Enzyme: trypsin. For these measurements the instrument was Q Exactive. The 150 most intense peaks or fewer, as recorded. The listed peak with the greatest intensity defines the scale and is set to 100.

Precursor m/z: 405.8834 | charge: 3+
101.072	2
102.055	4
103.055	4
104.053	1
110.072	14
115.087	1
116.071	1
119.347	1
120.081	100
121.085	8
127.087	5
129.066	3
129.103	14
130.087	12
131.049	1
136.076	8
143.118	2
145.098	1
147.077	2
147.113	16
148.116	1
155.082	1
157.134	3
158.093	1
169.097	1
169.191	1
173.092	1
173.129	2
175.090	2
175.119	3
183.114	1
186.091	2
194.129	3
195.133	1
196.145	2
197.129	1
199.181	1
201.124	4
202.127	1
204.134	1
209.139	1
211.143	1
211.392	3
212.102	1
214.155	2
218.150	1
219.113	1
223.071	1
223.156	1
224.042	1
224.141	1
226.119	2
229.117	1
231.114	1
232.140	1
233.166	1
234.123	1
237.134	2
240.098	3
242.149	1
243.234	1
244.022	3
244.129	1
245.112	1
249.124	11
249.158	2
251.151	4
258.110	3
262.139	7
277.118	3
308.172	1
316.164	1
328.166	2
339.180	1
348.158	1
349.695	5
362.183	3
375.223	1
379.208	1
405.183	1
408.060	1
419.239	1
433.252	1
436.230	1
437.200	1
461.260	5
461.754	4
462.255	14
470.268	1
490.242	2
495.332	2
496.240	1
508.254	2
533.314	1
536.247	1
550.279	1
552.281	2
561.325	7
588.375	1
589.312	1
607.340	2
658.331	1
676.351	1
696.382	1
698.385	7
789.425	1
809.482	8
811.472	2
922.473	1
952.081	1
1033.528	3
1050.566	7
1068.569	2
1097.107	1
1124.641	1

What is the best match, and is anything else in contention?
FEQLHVSLDK
P(correct): 0.99
Not ruled out: nothing close

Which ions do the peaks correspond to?
immonium Q at 101.072, immonium E at 102.055, immonium H at 110.072, immonium F at 120.081, immonium F 13C at 121.085, y1-H2O at 129.103, y1-NH3 at 130.087, y1 at 147.113, y1 13C at 148.116, int(SL-CO) at 173.129, int(SL-H2O) at 183.114, int(SL) at 201.124, int(SL) 13C at 202.127, int(HV-CO) at 209.139, int(QL-CO) at 214.155, int(LH-CO) at 223.156, int(LD) at 229.117, int(HV) at 237.134, int(EQ-H2O) at 240.098, int(QL) at 242.149, y2-H2O at 244.129, y2-NH3 at 245.112, a2 at 249.124, int(LH) at 251.151, int(EQ) at 258.110, y2 at 262.139, b2 at 277.118, b5 2+ at 328.166, y6 2+ at 349.695, y3 at 375.223, int(QLH) at 379.208, y8-H2O 2+ at 461.260, y8-NH3 2+ at 461.754, y4 at 462.255, y8 2+ at 470.268, int(EQLH) at 508.254, y5 at 561.325, y6 at 698.385, y7 at 811.472, y9-H2O at 1050.566, y9 at 1068.569